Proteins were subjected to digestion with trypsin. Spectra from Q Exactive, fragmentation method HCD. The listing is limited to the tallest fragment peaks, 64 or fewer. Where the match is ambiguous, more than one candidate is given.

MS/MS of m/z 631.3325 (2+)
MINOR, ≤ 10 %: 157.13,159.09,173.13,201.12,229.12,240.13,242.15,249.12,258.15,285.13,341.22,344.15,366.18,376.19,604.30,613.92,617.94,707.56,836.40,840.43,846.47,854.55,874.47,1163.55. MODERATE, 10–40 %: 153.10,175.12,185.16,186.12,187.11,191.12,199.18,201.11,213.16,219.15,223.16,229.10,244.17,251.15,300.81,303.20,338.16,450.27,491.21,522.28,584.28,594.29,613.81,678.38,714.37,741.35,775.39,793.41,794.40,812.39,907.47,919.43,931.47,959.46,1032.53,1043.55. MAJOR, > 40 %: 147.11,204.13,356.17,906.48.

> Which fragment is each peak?
y1 147.11
y2-H2O 186.12
y2-NH3 187.11
a2 191.12
b2-H2O 201.11
y2 204.13
int HL-CO 223.16
int HL 251.15
int FH 285.13
y3 303.20
b3-H2O 338.16
int DLD 344.15
b3 356.17
int HLD 366.18
int LDF 376.19
y4 450.27
int DLDF 491.21
y9^2 522.28
b5 584.28
y6 678.38
y7-H2O 775.39
y7 793.41
b7 812.39
y8 906.48
a8 931.47
b8 959.46
y9 1043.55

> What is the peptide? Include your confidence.
AFHLDLDFVGK - 99%

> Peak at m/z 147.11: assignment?
Ion: y1. m/z: 147.11. Corresponds to the last residue (K), charge 1+.

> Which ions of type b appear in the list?
b3, b5, b7 and b8.

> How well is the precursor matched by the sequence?
The calculated m/z comes out at 631.3324, for an error of +0.1 ppm.